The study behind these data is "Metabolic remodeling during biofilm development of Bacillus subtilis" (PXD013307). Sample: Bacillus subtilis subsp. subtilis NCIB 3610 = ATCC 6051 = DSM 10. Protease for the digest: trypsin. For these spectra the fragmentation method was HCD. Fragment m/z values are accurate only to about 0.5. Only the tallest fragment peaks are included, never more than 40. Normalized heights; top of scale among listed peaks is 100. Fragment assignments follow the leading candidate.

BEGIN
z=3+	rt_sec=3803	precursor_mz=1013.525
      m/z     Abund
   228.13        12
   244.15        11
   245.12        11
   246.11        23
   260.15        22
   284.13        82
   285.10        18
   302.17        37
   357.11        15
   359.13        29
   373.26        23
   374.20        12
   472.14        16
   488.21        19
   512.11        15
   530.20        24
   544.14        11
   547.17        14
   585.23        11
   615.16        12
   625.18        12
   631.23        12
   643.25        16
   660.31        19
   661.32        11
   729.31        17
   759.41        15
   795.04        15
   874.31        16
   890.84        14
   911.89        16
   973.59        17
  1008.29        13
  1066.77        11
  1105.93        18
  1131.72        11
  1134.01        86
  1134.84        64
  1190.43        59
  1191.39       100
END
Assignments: 260.15 is y2+ | 373.26 is y3+ | 488.21 is y4+ | 729.31 is y6+ | 1134.01 is y20++ | 1190.43 is y21++ | 302.17 is b3+ | 547.17 is b5+ | 660.31 is b6+ | 284.13 is b3-H2O+ | 530.20 is b5-NH3+ | 643.25 is b6-NH3+
Leading candidate: STLMNIIGC(+57.02)LDRPTSGTYTLDQIDILK [good, 90%]
Explained intensity: 44% | Source protein: Uncharacterized ABC transporter ATP-binding protein YvrO (yvrO, O34979) | Residues: 45-71 | Neutral mass: 3037.553 Da